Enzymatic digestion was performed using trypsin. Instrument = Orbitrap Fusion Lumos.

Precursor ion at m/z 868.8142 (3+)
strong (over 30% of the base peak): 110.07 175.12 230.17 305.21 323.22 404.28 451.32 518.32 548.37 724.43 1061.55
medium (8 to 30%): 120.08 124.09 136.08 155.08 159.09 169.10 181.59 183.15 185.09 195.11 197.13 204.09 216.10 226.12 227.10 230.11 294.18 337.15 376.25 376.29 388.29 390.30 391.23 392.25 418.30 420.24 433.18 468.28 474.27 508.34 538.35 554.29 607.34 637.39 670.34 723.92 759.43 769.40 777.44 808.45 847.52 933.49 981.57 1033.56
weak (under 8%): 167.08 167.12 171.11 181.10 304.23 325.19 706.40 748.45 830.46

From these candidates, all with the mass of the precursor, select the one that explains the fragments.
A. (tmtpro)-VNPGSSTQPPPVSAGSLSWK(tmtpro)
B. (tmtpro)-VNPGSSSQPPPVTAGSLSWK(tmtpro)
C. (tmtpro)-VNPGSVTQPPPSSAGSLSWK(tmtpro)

B, namely (tmtpro)-VNPGSSSQPPPVTAGSLSWK(tmtpro). The matched b and y ions number 7 for A, 10 for B and 7 for C.

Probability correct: 99%
Annotated peaks:
mz,ion
451.32,y1
518.32,b2
305.21,tag ion
404.28,b1
724.43,y3
1061.55,b8
933.49,b7
637.39,y2
723.92,y11^2
376.29,a1
981.57,y6
159.09,imm. W
216.10,internal-AGS
1033.56,a8
391.23,internal-PPPV
230.11,internal-TAG
294.18,internal-PPV
759.43,b5